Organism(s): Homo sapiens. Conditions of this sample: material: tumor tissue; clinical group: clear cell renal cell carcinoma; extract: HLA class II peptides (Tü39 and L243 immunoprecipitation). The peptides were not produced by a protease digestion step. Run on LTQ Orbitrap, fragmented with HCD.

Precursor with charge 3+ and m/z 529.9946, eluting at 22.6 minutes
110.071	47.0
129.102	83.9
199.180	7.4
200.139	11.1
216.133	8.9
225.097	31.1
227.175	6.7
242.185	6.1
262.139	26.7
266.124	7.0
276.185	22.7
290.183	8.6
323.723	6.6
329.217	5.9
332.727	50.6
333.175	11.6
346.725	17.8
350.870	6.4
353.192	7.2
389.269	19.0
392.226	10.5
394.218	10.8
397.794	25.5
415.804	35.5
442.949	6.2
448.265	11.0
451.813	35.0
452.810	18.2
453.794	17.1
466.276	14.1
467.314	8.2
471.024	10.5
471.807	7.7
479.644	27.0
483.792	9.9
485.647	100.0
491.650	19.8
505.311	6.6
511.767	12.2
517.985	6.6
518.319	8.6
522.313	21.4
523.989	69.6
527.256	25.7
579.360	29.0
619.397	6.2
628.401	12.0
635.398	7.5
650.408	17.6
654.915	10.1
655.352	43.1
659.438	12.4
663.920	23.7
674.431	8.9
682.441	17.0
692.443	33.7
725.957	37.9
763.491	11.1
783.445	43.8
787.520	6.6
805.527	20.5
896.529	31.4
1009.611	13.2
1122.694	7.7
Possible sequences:
1. HSKIIIIKKGHAKD | confident, 99%
Calculated mass: 1586.9620 Da; Mass error: -0.0 ppm; Share of listed intensity explained: 54%; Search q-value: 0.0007; Protein: Insulin-like growth factor-binding protein 3 (IGFBP3, P17936); Position in protein: 169-182; Organism: Homo sapiens; Order not fixed by the main ion series: G10-H11, K13-D14
Assigned peaks: 110.071: imm(H) | 199.180: int. II-CO | 200.139: int. AK | 216.133: int. SK | 225.097: b2 | 227.175: int. II | 242.185: int. KI | 262.139: y2 | 266.124: int. GHA | 290.183: b5 2+ | 329.217: int. SKI | 333.175: y3 | 346.725: b6 2+ | 353.192: b3 | 392.226: y7 2+ | 394.218: int. KGHA | 448.265: b4-H2O | 466.276: b4 | 467.314: b8 2+ | 505.311: y9 2+ | 523.989: precursor-H2O 3+ | 527.256: y5 | 579.360: b5 | 619.397: b11-H2O 2+ | 628.401: b11 2+ | 654.915: b12-H2O 2+ | 655.352: y6 | 663.920: b12 2+ | 674.431: b6-H2O | 682.441: y12 2+ | 692.443: b6 | 725.957: y13 2+ | 783.445: y7 | 787.520: b7-H2O | 805.527: b7 | 896.529: y8 | 1009.611: y9 | 1122.694: y10